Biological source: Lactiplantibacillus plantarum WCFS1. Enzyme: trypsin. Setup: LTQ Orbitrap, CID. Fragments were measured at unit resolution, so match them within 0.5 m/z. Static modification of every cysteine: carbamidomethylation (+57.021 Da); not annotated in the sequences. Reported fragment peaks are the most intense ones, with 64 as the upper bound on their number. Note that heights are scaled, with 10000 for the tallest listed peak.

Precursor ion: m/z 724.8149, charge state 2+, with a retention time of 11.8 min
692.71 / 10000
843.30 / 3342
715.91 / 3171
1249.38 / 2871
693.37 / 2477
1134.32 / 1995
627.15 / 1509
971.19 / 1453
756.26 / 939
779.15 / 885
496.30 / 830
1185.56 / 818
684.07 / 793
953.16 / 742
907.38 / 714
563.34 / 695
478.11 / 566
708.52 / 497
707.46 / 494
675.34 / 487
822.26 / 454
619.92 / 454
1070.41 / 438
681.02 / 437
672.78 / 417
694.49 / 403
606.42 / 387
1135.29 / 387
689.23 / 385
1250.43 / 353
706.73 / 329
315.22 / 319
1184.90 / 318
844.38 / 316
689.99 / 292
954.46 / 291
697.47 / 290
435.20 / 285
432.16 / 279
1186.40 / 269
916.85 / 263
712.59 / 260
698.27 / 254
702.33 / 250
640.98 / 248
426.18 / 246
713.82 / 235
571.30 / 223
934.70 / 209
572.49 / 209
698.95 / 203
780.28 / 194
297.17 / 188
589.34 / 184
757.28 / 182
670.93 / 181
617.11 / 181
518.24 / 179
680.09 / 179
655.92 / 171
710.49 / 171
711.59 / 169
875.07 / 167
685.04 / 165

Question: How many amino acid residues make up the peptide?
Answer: It contains 12 residues.

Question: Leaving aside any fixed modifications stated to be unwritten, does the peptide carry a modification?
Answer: The answer is yes: oxidation on M10.

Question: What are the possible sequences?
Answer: {"AKDYQSEMSM(+15.99)SR": "confident, 98%"}

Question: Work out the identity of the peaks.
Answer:
315.22	b3
496.30	y4
627.15	y5
675.34	b6-H2O
689.23	y11 2+
693.37	b6
694.49	b6 isotope
715.91	p-H2O 2+
756.26	y6
757.28	y6 isotope
822.26	b7
843.30	y7
844.38	y7 isotope
971.19	y8
1134.32	y9
1135.29	y9 isotope
1249.38	y10
1250.43	y10 isotope